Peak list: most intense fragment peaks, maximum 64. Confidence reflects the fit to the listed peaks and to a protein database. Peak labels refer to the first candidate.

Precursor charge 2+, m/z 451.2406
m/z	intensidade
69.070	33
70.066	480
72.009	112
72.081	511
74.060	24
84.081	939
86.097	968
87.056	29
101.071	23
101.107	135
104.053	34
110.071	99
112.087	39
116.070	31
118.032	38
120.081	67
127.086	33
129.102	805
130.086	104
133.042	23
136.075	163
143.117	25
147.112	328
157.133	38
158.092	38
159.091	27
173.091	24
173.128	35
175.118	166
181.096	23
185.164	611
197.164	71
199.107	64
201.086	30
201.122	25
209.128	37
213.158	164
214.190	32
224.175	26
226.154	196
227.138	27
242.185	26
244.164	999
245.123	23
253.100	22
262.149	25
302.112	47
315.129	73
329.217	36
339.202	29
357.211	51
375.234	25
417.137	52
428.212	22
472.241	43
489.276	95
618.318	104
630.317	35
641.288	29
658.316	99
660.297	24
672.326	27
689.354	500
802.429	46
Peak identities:
147.112,y1
244.164,y2
660.297,y5
242.185,b2
357.211,b3
658.316,b5
129.102,y1-H2O
130.086,y1-NH3
226.154,y2-H2O
227.138,y2-NH3
224.175,b2-H2O
339.202,b3-H2O
641.288,b5-NH3
101.107,a1
214.190,a2
329.217,a3
630.317,a5
417.137,DWD internal
70.066,immonium P
84.081,immonium K-NH3
86.097,immonium L/I
159.091,immonium W
Best match: KIDWDPK, very likely
Chemical formula: C42H64N10O12 | Calculated monoisotopic mass: 900.4705 Da | Mass error: -4.3 ppm | Bond coverage: 4 of 6 | Protein's organism: Nitrospira moscoviensis | Measured neutral mass: 900.467 Da
Probable second peptide in the scan: VIAENLSR/2 at m/z 451.26, with y1 175.118, b2 213.158, y2 262.149, y3 375.234, y4 489.276, y5 618.318, y6 689.354

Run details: Origin (species): Nitrospira moscoviensis. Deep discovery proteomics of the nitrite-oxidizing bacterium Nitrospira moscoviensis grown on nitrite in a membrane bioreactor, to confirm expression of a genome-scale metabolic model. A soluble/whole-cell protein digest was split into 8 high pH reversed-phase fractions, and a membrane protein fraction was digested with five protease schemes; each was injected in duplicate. The proteins had been digested by trypsin. The instrument used was Q Exactive.